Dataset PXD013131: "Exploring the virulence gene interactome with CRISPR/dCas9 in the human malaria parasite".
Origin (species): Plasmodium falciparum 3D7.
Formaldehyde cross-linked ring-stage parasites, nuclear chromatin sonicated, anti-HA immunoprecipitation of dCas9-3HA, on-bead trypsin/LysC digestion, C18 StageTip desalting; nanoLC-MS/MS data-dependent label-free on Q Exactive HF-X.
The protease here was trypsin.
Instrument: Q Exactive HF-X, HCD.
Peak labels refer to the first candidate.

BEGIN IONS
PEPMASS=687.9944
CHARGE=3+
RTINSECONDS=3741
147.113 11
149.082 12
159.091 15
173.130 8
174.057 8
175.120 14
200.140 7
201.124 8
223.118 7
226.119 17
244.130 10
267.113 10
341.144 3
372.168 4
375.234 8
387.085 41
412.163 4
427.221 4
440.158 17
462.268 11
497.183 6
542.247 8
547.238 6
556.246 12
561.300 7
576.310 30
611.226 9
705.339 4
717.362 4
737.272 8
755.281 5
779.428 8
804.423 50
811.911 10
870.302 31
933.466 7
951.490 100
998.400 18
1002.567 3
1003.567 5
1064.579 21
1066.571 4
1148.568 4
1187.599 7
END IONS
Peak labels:
mz,ion
175.120,y1 +R
375.234,y3 +IS
462.268,y4 +S
576.310,y5 +N
804.423,y7 +DL
951.490,y8 +F
1064.579,y9 +I
811.911,y15^2+
174.057,b1 +[+42.0106]-M
440.158,b3 +EH
497.183,b4 +G
611.226,b5 +N
755.281,b7 +GS
870.302,b8 +D
998.400,b9 +K
556.246,b10^2+ +I
737.272,b7-H2O
547.238,b10-H2O^2+
412.163,a3
173.130,int SI-CO
201.124,int SI
244.130,int DK
Putative peptide: [+42.0106]-MEHGNGSDKIFDLNSISR
Estimated confidence: very strong
PTMs: acetylation on the N-terminus
Theoretical neutral mass: 2060.9586 Da
Precursor mass error: +1.4 ppm
Intensity explained: 67%
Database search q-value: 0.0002
Protein match: Dynamin-like protein, putative (PF3D7_1218500, Q8I5M3)
Location: 2-19
Precursor neutral mass: 2060.961 Da
Order not fixed by the main ion series: E2-H3, G6-S7, D12-L13, I16-S17